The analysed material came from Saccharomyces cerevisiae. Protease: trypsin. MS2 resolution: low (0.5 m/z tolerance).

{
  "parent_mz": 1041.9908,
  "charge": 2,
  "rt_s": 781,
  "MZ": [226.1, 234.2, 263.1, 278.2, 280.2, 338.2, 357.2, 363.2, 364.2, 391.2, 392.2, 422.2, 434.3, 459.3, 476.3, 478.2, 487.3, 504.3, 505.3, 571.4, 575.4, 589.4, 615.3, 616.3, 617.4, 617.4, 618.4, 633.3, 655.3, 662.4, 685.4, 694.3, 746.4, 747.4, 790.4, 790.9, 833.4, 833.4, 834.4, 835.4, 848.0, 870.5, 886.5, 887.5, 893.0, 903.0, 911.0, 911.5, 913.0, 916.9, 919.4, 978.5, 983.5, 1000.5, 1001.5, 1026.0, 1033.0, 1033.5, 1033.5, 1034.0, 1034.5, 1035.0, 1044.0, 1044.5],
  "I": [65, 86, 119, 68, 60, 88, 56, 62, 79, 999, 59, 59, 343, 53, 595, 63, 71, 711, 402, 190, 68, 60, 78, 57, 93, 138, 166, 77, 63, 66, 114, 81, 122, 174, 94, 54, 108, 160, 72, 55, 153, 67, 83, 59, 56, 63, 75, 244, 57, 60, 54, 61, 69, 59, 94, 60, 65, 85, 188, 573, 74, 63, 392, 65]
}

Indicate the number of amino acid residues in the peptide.
Number of residues: 18.

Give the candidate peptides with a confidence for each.
FDQILESSYNNSNHTVSK
Estimated probability: 99%
Alternatives: none

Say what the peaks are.
234.2 y2
263.1 b2
363.2 a3
391.2 b3
392.2 b3 isotope
434.3 y4
476.3 a4
487.3 b4-NH3
504.3 b4
571.4 y5
589.4 a5
617.4 b5
685.4 y6
746.4 b6
790.4 y14++
833.4 b7
834.4 b7 isotope
886.5 y8
887.5 y8 isotope
911.0 y16++
983.5 y9-NH3
1000.5 y9
1033.0 p-H2O++

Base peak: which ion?
m/z 391.2, ion b3, the first 3 residues (FDQ), charge 1+.

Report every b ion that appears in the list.
b2, b3, b4, b5, b6 and b7.

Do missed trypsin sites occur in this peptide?
No.

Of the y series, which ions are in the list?
y2, y4, y5, y6, y8, y9, y14 and y16.